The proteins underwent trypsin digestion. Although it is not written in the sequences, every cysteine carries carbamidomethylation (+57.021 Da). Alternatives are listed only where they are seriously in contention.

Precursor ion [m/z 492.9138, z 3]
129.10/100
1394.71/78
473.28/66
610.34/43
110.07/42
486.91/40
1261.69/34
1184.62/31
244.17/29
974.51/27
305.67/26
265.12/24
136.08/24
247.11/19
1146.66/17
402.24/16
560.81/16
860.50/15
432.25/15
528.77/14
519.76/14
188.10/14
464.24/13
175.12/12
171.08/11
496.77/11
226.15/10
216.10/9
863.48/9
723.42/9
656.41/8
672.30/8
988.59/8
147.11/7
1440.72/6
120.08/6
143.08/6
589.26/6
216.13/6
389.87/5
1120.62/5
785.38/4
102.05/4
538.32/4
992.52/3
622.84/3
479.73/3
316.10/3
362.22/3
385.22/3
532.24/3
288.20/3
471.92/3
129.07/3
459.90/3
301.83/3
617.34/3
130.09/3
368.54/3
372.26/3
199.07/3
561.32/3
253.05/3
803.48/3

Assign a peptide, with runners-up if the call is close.
EYKEGM[Oxidation]IHANIR
ID confidence: 99%
Could also be: nothing close

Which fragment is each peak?
a1+ 102.05, immonium H 110.07, immonium Y 136.08, y1+ 175.12, a2+ 265.12, y2+ 288.20, y5++ 305.67, y6++ 362.22, y3-NH3+ 385.22, y3+ 402.24, y8-CH4SO++ 432.25, y8++ 464.24, y4+ 473.28, parent-H2O+++ 486.91, y9-CH4SO++ 496.77, y9-H2O++ 519.76, y9++ 528.77, b4-H2O+ 532.24, b5-H2O+ 589.26, y5+ 610.34, y6+ 723.42, y8-CH4SO+ 863.48, y9-CH4SO+ 992.52, y10-CH4SO+ 1120.62, y10+ 1184.62

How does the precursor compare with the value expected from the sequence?
The theoretical m/z is 492.9136, which gives an error of +0.3 ppm.

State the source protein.
Methyltransferase (SMACR_09545, A0A8S8ZWZ3), residues 366 to 377.